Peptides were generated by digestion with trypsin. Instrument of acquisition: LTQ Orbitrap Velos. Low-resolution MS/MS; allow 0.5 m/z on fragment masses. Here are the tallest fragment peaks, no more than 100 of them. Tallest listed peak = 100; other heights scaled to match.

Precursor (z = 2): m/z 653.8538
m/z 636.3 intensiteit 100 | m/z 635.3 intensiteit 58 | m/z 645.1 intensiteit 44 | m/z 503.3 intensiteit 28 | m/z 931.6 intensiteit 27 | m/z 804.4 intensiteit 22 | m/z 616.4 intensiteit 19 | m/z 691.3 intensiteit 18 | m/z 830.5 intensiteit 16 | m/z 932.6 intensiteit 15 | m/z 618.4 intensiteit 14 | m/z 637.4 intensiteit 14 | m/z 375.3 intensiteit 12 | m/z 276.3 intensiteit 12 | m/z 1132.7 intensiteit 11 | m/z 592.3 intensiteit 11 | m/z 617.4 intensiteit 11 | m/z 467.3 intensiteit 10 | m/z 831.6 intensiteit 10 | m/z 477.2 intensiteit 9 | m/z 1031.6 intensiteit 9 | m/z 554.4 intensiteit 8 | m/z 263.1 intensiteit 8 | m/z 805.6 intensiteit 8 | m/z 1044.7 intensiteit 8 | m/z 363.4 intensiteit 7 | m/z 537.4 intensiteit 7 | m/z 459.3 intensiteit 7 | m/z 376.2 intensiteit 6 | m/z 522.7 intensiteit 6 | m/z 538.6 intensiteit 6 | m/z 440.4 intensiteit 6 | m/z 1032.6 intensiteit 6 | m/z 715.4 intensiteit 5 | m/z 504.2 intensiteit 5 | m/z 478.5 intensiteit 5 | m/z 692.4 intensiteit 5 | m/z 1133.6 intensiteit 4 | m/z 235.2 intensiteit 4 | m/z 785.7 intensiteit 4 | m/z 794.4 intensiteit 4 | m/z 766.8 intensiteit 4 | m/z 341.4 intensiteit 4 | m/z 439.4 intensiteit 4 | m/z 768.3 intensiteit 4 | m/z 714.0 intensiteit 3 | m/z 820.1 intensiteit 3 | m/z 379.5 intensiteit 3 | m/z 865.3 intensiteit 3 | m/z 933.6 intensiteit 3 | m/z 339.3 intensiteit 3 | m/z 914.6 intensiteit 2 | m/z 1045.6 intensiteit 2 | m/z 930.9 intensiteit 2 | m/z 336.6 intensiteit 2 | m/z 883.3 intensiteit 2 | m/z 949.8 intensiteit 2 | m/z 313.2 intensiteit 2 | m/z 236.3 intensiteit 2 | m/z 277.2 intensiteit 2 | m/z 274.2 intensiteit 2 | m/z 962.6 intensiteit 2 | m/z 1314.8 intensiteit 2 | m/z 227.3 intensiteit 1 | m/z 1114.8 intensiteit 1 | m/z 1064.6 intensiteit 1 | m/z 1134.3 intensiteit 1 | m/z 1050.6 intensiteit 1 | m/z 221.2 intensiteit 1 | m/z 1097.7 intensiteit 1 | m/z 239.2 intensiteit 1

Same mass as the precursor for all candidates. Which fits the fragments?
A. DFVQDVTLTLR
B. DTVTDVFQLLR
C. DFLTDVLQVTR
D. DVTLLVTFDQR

C fits best. The matched b and y ions number 5 for A, 1 for B, 17 for C and 2 for D.

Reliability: 99%
What each peak is: 235.2 = a(2) | 263.1 = b(2) | 276.3 = y(2) | 375.3 = y(3) | 376.2 = b(3) | 459.3 = b(4)-H2O | 477.2 = b(4) | 503.3 = y(4) | 504.2 = y(4) isotope | 592.3 = b(5) | 616.4 = y(5) | 645.1 = p-H2O 2+ | 691.3 = b(6) | 692.4 = b(6) isotope | 715.4 = y(6) | 804.4 = b(7) | 830.5 = y(7) | 831.6 = y(7) isotope | 931.6 = y(8) | 1031.6 = b(9) | 1032.6 = b(9) isotope | 1044.7 = y(9) | 1045.6 = y(9) isotope | 1132.7 = b(10) | 1133.6 = b(10) isotope